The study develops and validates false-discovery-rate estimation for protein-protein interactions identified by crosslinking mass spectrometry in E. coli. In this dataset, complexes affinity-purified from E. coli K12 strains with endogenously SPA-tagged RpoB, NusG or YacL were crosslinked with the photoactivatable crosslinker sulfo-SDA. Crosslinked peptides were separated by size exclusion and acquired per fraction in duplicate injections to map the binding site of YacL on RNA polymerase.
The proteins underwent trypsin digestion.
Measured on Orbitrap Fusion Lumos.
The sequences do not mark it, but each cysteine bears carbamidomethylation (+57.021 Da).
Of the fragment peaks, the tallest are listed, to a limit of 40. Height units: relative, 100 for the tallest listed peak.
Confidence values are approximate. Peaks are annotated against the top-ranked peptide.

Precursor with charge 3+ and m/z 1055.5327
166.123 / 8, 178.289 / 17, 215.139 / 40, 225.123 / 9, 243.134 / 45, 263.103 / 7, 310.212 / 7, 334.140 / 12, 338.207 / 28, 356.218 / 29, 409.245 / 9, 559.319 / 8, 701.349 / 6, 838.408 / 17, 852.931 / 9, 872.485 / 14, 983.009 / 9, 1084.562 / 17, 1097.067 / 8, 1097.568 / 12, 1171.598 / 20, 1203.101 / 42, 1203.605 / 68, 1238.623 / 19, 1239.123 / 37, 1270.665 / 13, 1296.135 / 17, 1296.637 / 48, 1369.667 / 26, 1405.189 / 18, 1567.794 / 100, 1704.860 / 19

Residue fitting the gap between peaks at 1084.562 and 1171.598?
That is a gap of 87.036, so it matches serine (S) (residue mass 87.032).

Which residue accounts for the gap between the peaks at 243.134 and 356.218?
The gap amounts to 113.084; the matching residue is leucine or isoleucine (L/I) at residue mass 113.084.

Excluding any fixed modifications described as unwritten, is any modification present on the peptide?
Negative.

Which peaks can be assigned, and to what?
215.139 → a2+
225.123 → b2-H2O+
243.134 → b2+
263.103 → internal-FD
334.140 → internal-AFD
338.207 → b3-H2O+
356.218 → b3+
409.245 → b4-H2O+
559.319 → y5+
701.349 → internal-PDLDLF
852.931 → y16++
872.485 → y8+
983.009 → y18++
1084.562 → y10+
1097.067 → y20++
1097.568 → y20++ isotope
1171.598 → y11+
1203.101 → y22++
1203.605 → y22++ isotope
1238.623 → y23++
1239.123 → y23++ isotope
1270.665 → y12+
1296.135 → y24++
1296.637 → y24++ isotope
1369.667 → y25++
1405.189 → y26++
1567.794 → y15+
1704.860 → y16+

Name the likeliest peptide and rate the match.
#1 ELLAFDAPDLDLFHPAEVSPDEAIELAAR: very high

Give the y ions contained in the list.
y5, y8, y10, y11, y12, y15, y16, y18, y20, y22, y23, y24, y25 and y26.